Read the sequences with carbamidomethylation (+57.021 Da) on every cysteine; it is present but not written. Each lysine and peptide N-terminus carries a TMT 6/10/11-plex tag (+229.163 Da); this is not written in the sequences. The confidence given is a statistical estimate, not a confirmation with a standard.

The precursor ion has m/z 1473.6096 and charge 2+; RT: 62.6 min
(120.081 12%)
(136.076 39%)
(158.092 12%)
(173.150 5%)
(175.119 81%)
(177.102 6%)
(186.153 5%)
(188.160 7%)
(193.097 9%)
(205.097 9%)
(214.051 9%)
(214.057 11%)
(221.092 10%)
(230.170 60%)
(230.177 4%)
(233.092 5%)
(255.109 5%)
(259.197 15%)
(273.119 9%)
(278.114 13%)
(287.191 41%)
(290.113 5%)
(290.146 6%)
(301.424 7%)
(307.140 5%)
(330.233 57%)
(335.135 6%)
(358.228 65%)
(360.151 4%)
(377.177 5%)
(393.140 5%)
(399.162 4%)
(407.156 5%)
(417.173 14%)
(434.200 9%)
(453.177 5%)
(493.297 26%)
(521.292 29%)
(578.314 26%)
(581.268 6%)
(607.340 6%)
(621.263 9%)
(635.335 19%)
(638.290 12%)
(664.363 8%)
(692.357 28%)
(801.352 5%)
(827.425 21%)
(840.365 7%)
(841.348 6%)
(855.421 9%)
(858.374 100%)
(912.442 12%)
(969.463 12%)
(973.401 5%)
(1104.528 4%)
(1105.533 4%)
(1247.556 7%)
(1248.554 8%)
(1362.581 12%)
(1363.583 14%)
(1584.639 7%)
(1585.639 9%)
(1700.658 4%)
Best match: GAYGGGYGGYDDYNGYNDGYGFGSDR
Reliability: confident, 99%
Monoisotopic mass: 2945.2004 Da
Matched intensity: 91%
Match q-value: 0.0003
Protein's organism: Mus musculus
Peak annotations: imm F 120.081, imm Y 136.076, y1-NH3 158.092, y1 175.119, int GF-CO 177.102, int YG-CO 193.097, int GF 205.097, int YG 221.092, tag ion 230.170, a1 259.197, y2-NH3 273.119, int YN 278.114, b1 287.191, y2 290.146, a2 330.233, int YNG 335.135, b2 358.228, y3-NH3 360.151, y3 377.177, int DYN 393.140, int FGSD 407.156, y4-NH3 417.173, y4 434.200, a3 493.297, b3 521.292, b4 578.314, y5 581.268, a5 607.340, y6-NH3 621.263, b5 635.335, y6 638.290, a6 664.363, b6 692.357, y7 801.352, a7 827.425, y8-H2O 840.365, y8-NH3 841.348, b7 855.421, y8 858.374, b8 912.442, b9 969.463, y9 973.401, b11 1247.556, b11 M+1 1248.554, b12 1362.581, b12 M+1 1363.583, y14 1584.639, y14 M+1 1585.639

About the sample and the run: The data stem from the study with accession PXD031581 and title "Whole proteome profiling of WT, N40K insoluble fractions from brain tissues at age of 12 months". The sample was sourced from Mus musculus. The digestion used trypsin. Instrument: Q Exactive HF (fragmentation by HCD).